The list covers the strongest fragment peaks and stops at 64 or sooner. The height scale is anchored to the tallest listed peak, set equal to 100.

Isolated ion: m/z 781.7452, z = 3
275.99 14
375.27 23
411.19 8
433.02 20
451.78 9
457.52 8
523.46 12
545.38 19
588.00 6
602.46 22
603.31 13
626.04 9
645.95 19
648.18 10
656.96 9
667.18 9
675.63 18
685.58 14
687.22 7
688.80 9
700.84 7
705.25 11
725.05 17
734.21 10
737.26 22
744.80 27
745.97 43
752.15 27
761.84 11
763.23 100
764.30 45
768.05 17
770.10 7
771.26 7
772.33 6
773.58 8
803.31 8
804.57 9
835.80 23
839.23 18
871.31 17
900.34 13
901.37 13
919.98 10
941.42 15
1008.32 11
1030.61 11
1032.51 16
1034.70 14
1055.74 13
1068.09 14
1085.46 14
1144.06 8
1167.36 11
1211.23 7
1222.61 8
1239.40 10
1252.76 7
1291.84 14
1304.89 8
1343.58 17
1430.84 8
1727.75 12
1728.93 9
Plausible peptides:
#1 LKPWDMAAGVLMVEEAGGIVTR	90%
Mods: none | Mass error: +0.5 ppm | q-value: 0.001 | From protein: Inositol-1-monophosphatase (KP509_29G080800, A0A8T2RB10) | Position in protein: 280-301 | Protein's organism: Ceratopteris richardii | Neutral mass: 2342.214 Da | Stretches of unproven order: L1-A8, V10-M12, V13-E15, G18-I19
Assignments:
mz,ion
275.99,y2 +TR
375.27,y3 +V
545.38,y5 +GI
602.46,y6 +G
1030.61,y10
687.22,y13^2 +VLM
1430.84,y14 +G
835.80,b15^2
871.31,b16^2 +A
900.34,b17^2 +G
1034.70,b20^2 +GIV
1085.46,b21^2 +T
763.23,b14-NH3^2

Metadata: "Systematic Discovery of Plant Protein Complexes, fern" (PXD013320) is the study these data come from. Origin (species): Ceratopteris richardii. Experimental condition: run type: fraction series; material: frond extract; extract: native extract, size exclusion chromatography. Cleaved with trypsin. Instrument | Orbitrap Fusion. Fragment tolerance: 0.5 m/z.